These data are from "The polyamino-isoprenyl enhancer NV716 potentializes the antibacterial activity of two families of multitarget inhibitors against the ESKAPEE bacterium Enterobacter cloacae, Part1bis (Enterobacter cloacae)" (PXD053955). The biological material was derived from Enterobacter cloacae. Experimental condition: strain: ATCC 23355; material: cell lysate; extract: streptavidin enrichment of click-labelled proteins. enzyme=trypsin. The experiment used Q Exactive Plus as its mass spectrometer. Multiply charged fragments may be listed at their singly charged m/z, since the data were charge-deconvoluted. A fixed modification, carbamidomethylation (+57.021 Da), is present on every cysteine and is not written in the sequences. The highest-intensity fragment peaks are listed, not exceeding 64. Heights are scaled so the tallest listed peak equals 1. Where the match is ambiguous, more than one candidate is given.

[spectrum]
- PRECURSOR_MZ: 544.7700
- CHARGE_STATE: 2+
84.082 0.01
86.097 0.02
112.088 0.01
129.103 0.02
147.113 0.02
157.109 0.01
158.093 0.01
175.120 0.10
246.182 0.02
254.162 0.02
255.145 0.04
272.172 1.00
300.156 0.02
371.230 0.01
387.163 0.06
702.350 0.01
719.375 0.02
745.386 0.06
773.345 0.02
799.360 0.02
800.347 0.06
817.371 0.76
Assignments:
- 175.12: y1 +R
- 272.17: y2 +P
- 387.16: b3 +RDD
- 702.35: b6 +TLT
- 817.37: b7 +D
- 157.11: y1-H2O
- 158.09: y1-NH3
- 254.16: y2-H2O
- 255.15: y2-NH3
- 799.36: b7-H2O
- 800.35: b7-NH3
- 86.10: imm. L/I
- 112.09: imm. R-NH3
Best candidate: RDDTLTDPR
Estimated confidence: high, 98%
Elemental formula: C43H73N15O18
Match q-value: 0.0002
Taxon: Enterobacter cloacae